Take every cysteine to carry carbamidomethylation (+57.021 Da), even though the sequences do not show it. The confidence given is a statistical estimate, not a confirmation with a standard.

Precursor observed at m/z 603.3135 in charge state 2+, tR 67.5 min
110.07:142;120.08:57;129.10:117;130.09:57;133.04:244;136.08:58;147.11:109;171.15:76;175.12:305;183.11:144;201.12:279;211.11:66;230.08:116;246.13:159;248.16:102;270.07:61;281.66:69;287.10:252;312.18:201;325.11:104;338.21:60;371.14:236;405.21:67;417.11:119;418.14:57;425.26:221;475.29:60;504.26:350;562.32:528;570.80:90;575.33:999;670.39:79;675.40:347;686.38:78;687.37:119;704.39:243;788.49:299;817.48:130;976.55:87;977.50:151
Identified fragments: 110.07 imm(H) | 175.12 y1 | 230.08 b2 | 270.07 b3-NH3 | 287.10 b3 | 312.18 y2 | 338.21 y5^2 | 418.14 b4 | 425.26 y3 | 562.32 y4 | 675.40 y5 | 788.49 y6 | 976.55 y8
Proposed peptide: DNGMLLHIHR
Confidence: 0.99
Also possible: n/a
Calculated mass: 1204.6135 Da
Error: -0.9 ppm
Explained intensity: 38%
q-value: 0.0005
Stretches of unproven order: D1-N2

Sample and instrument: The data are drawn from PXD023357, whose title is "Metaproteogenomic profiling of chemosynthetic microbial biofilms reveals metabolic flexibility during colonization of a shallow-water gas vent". Recorded for this sample: organism: microbial mat metagenome (Epsilon- and Gammaproteobacteria); material: filamentous microbial biofilm; setting: shallow-water marine gas vent, about 3 m depth; extract: total protein, Laemmli buffer and urea, in-gel trypsin digest; method: label-free nanoLC-MS/MS, C18, Q Exactive HF, data-dependent acquisition. Proteolysis: trypsin.